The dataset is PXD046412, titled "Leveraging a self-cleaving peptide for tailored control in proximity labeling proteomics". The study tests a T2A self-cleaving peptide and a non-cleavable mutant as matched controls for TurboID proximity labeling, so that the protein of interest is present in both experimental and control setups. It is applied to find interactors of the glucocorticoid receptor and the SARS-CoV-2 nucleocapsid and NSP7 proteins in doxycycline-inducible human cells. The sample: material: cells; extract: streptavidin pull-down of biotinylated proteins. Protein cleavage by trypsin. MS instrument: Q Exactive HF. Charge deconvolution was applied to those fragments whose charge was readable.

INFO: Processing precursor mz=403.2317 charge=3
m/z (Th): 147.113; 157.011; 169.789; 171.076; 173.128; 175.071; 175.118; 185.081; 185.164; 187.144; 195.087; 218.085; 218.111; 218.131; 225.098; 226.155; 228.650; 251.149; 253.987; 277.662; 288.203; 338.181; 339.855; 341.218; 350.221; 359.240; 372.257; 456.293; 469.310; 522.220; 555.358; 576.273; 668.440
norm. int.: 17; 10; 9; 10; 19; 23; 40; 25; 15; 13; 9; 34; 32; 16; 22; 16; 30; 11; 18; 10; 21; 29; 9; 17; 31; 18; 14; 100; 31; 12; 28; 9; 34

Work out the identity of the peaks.
a2 at 175.071, y1 at 175.118, internal SH at 225.098, y4²⁺ at 228.650, internal HL at 251.149, y2 at 288.203, internal LSH at 338.181, internal HLV at 350.221, y3 at 359.240, y4 at 456.293, y5 at 555.358, y6 at 668.440

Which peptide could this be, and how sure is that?
DSLSHLVPALR
Confidence: very strong

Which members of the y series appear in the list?
y1, y2, y3, y4, y5 and y6.

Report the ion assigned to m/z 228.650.
Ion: y4²⁺. m/z: 228.650. Corresponds to the last 4 residues (PALR), charge 2+.

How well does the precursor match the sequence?
Calc. m/z 403.2313, error +1.0 ppm.

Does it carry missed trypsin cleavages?
None were missed.